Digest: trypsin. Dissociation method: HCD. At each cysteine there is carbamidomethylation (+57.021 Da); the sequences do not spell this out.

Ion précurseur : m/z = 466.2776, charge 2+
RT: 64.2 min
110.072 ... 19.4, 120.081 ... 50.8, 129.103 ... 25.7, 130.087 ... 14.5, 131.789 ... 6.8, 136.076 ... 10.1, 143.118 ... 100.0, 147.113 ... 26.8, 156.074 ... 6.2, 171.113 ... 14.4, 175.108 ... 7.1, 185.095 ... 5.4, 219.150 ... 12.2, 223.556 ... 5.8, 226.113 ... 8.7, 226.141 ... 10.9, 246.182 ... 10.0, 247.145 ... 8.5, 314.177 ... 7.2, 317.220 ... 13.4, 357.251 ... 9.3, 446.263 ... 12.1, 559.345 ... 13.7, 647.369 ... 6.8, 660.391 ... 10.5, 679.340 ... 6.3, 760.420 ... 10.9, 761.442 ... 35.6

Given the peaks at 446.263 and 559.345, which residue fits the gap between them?
The spacing of 113.082 matches leucine or isoleucine (L/I), whose residue mass is 113.084.

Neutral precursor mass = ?
Take the m/z, subtract 1.00728, multiply what remains by 2, and you get 930.541 Da.

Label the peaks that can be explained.
147.113 = y1 | 246.182 = y2 | 317.220 = y3 | 446.263 = y4 | 559.345 = y5 | 660.391 = y6 | 761.442 = y7 | 171.113 = b2 | 129.103 = y1-H2O | 130.087 = y1-NH3 | 143.118 = a2

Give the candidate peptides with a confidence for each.
GITTIEAVK
Chance of being right: 99%
Also possible: -

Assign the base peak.
m/z 143.118 is identified as a2, representing the first 2 residues (GI), charge 1+, minus CO.

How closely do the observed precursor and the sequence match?
By calculation the m/z is 466.2766, which means an error of +2.2 ppm.

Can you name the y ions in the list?
y1, y2, y3, y4, y5, y6 and y7.

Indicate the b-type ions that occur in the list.
b2.